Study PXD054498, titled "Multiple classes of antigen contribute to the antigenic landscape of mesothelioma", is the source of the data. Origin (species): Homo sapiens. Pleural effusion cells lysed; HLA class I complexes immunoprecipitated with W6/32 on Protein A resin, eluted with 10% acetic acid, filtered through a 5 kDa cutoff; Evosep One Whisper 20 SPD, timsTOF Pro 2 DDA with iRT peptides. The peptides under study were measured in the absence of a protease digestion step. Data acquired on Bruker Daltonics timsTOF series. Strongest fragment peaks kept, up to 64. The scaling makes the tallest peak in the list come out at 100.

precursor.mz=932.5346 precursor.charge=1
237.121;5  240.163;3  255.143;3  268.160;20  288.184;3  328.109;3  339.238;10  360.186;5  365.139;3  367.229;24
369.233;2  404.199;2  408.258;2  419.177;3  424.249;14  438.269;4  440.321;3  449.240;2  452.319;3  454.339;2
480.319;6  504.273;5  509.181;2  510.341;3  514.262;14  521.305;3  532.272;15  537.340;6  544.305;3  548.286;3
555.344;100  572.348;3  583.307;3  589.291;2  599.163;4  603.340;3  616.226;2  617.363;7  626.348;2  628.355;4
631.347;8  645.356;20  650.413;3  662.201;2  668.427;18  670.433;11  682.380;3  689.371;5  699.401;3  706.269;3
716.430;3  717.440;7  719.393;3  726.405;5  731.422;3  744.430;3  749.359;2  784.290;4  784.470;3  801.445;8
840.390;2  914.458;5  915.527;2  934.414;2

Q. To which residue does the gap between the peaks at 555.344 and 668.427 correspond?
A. A gap of 113.083 fits leucine or isoleucine (L/I), residue mass 113.084.

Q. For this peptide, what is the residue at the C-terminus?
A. Leucine or isoleucine, written L/I.

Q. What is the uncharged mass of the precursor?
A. 931.527 Da, which is the difference m/z − 1.00728 multiplied by 1.

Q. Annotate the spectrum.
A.
- a2, 237.12
- internal LPG, 268.16
- internal PGIV, 367.23
- internal PGIVG, 424.25
- a5, 504.27
- b5-H2O, 514.26
- b5, 532.27
- y6, 555.34
- a6, 617.36
- b6, 645.36
- y7, 668.43
- a7, 716.43
- b7-H2O, 726.41
- b7, 744.43
- b8, 801.45

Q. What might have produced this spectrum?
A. TYLPGIVGL
ID confidence: secure
Also possible: none in contention

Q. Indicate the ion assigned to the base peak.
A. mz=555.344; ion=y6; description=the last 6 residues (PGIVGL), charge 1+

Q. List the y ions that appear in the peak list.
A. y6 and y7.

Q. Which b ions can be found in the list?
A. b5, b6, b7 and b8.